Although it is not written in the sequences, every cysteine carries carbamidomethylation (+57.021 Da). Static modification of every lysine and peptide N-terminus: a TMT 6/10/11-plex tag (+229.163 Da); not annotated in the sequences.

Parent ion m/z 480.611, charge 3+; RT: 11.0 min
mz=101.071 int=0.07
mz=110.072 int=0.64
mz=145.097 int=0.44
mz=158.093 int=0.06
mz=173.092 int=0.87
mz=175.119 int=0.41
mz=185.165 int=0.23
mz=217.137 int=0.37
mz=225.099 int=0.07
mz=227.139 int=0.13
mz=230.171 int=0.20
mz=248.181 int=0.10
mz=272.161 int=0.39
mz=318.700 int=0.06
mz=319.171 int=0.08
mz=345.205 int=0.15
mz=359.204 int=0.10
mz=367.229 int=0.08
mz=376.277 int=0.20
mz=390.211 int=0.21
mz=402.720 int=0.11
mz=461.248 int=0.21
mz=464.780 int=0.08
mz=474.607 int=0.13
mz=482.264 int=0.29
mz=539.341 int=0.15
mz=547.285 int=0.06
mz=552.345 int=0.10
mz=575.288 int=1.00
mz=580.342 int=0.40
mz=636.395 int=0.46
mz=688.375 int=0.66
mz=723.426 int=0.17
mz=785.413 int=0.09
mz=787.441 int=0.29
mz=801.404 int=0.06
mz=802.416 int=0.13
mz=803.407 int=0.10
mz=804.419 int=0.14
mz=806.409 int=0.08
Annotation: 110.07 -> imm. H, 230.17 -> tag ion, 318.70 -> y3^2, 359.20 -> b4^2, 367.23 -> b1, 376.28 -> y1, 402.72 -> b5^2, 474.61 -> prec-H2O^3, 539.34 -> y2, 552.35 -> a3, 580.34 -> b3, 636.40 -> y3, 723.43 -> y4
Peptide candidates:
  HNVHSPYK, probability 0.99
Modifications: only the fixed ones
Explained intensity: 29%
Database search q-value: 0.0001
Protein's organism: Rattus norvegicus
Precursor neutral mass: 1438.811 Da
Residues whose order the peaks leave open: N2-V3

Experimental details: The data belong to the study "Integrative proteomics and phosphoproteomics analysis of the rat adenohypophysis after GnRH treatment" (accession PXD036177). Source organism: Rattus norvegicus. The study asks how gonadotropin-releasing hormone (GnRH) stimulation changes protein abundance and protein phosphorylation in the rat adenohypophysis, in relation to FSH synthesis and secretion. Male rats received a GnRH analog (gonadorelin) or served as negative controls, three pooled replicates per group. Samples were TMT-labelled, combined, fractionated by high-pH HPLC and analysed for the proteome and an IMAC-enriched phosphoproteome. Sample conditions: material: adenohypophysis; multiplexed conditions: negative control and GnRH (gonadorelin) treated. Proteolytic enzyme: trypsin. The instrument in this experiment was Q Exactive HF; ions were fragmented by HCD.